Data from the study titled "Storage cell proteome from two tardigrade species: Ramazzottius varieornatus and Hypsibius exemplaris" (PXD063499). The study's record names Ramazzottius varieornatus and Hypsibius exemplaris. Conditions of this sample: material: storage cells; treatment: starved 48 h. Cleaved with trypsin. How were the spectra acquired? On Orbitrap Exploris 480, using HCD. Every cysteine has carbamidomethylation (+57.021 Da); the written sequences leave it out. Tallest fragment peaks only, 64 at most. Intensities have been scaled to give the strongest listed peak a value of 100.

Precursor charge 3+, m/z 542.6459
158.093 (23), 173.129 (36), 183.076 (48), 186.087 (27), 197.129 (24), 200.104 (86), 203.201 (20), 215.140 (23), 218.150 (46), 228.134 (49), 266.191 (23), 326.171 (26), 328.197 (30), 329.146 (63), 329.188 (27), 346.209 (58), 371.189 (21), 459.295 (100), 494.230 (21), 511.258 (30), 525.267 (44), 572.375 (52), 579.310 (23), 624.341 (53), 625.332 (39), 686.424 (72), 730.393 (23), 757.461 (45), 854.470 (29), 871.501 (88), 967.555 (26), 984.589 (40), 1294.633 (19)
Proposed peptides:
1. AQELTVLNANLLQAK, probability 99%
Molecular formula: C71H124N20O23; Calculated mass: 1624.9148 Da; Precursor error: +0.6 ppm; Explained intensity: 79%; Bonds covered: 10 of 14; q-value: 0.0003; From protein: Paramyosin (RvY_15115-1, A0A1D1VXA4)
What each peak is: 158.093 [int(NA-CO)] | 183.076 [b2-NH3] | 186.087 [int(NA)] | 197.129 [int(LT-H2O)] | 200.104 [b2] | 215.140 [int(LT)] | 218.150 [y2] | 228.134 [int(LN)] | 328.197 [y3-H2O] | 329.146 [b3] | 329.188 [y3-NH3] | 346.209 [y3] | 459.295 [y4] | 525.267 [b5-H2O] | 572.375 [y5] | 624.341 [b6-H2O] | 686.424 [y6] | 757.461 [y7] | 854.470 [y8-NH3] | 871.501 [y8] | 967.555 [y9-NH3] | 984.589 [y9]